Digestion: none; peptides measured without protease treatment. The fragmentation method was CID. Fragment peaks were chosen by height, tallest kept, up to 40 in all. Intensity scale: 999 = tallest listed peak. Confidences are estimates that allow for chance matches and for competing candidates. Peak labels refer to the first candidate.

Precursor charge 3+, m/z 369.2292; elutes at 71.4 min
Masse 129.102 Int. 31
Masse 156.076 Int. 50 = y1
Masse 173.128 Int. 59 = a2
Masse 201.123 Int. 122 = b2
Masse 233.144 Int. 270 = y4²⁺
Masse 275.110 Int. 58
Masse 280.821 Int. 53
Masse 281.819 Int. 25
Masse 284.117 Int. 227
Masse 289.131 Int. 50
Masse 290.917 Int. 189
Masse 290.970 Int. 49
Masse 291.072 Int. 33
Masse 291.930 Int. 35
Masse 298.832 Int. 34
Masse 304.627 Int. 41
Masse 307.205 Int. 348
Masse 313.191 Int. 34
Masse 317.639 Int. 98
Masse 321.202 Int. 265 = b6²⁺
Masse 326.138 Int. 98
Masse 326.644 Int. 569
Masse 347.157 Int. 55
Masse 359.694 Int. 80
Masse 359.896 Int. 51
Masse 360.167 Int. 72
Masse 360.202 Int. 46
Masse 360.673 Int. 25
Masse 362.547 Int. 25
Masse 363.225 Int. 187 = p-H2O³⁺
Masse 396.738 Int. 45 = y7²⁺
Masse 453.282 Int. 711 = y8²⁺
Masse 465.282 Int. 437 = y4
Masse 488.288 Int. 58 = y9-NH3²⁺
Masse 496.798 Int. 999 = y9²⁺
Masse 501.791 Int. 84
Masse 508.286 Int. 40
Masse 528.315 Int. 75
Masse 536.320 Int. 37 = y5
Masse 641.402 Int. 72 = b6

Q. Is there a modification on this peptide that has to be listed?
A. The answer is no.

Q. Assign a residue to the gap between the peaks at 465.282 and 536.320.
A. The gap amounts to 71.038; the matching residue is alanine (A) at residue mass 71.037.

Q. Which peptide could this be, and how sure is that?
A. ISLKQAPLVH, probability 0.99

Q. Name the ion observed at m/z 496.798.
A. The signal at m/z 496.798 is annotated y9²⁺: the last 9 residues (SLKQAPLVH), charge 2+.

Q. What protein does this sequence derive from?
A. Clathrin light chain A (CLTA, P09496), residues 239 to 248.